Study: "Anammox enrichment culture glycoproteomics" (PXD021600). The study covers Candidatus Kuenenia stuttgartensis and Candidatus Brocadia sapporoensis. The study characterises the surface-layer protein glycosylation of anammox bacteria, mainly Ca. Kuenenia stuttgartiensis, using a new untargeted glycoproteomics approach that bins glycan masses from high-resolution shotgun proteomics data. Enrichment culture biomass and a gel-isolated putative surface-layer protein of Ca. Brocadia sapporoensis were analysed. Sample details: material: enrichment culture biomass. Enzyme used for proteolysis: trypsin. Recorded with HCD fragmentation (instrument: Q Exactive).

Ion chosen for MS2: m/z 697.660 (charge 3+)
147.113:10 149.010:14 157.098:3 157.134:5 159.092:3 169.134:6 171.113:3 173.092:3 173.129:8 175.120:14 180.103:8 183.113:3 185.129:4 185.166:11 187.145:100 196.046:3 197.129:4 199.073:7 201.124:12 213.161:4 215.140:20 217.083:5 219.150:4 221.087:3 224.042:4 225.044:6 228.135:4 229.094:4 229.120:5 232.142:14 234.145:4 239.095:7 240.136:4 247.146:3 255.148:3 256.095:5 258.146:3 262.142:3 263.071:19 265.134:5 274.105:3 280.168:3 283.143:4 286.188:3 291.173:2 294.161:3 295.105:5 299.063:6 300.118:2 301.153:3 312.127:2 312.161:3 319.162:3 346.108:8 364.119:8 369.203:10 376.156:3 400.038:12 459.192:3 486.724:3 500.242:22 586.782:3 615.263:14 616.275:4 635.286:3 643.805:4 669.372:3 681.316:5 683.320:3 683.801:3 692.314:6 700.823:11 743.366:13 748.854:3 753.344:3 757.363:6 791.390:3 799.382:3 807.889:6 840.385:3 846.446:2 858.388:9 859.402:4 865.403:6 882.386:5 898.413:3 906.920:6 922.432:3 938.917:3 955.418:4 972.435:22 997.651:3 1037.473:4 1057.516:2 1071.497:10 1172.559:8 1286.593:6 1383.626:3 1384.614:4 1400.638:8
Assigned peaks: 175.120 is y1, 232.142 is y2, 369.203 is y3, 500.242 is y4, 615.263 is y5, 743.366 is y6, 858.388 is y7, 972.435 is y8, 486.724 is y8(2+), 1071.497 is y9, 1172.559 is y10, 586.782 is y10(2+), 1286.593 is y11, 643.805 is y11(2+), 1400.638 is y12, 700.823 is y12(2+), 757.363 is y13(2+), 807.889 is y14(2+), 865.403 is y15(2+), 938.917 is y16(2+), 215.140 is b2, 840.385 is y7-H2O, 955.418 is y8-NH3, 635.286 is y11-NH3(2+), 1383.626 is y12-NH3, 692.314 is y12-NH3(2+), 748.854 is y13-NH3(2+), 799.382 is y14-NH3(2+), 906.920 is y16-CH4SO(2+), 197.129 is b2-H2O, 459.192 is b4-H2O, 187.145 is a2, 173.129 is TV-CO internal, 183.113 is TV-H2O internal, 199.073 is DT-H2O internal, 201.124 is TV internal, 217.083 is DT internal, 228.135 is IN internal, 229.094 is NN internal, 263.071 is M[Oxidation]D internal, 346.108 is M[Oxidation]DT-H2O internal, 364.119 is M[Oxidation]DT internal, 376.156 is LM[Oxidation]D internal
Peptide: TLM[Oxidation]DTINNTVNDKDMHGR [confident]
PTMs: oxidation on M3 | Molecular formula: C83H139N27O32S2 | Matched intensity: 64% | Neutral mass: 2089.958 Da | Order not fixed by the main ion series: T1-L2